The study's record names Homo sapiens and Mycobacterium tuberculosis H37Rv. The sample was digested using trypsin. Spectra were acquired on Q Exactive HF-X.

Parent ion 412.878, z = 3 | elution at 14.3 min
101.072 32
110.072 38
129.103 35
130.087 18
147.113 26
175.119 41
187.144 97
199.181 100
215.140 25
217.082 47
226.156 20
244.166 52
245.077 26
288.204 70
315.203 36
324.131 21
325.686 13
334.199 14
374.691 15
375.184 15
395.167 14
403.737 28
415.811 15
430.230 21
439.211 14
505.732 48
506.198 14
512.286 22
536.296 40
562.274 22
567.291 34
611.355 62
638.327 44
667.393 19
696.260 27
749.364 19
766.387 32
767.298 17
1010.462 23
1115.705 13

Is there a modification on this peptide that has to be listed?
Modifications to report: none.

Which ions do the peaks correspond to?
101.072 (immonium Q) | 110.072 (immonium H) | 129.103 (y1-H2O) | 130.087 (y1-NH3) | 147.113 (y1) | 199.181 (a2) | 217.082 (internal DE-CO) | 226.156 (y2-H2O) | 244.166 (y2) | 245.077 (internal DE) | 315.203 (y3) | 324.131 (internal AHD) | 374.691 (y7-H2O^2) | 375.184 (y7-NH3^2) | 395.167 (internal AHDA) | 430.230 (y4) | 439.211 (y8-H2O^2) | 505.732 (y9^2) | 562.274 (y10^2) | 567.291 (y5) | 638.327 (y6) | 749.364 (y7-NH3) | 766.387 (y7) | 1010.462 (y9)

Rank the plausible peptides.
1. IIDEQAHDAPK (very high)

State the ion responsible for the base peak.
At m/z 199.181: a2, corresponding to the first 2 residues (II), charge 1+, minus CO.

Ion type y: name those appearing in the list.
y1, y2, y3, y4, y5, y6, y7, y9 and y10.

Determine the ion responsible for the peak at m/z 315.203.
You are looking at y3 at m/z 315.203, which corresponds to the last 3 residues (APK), charge 1+.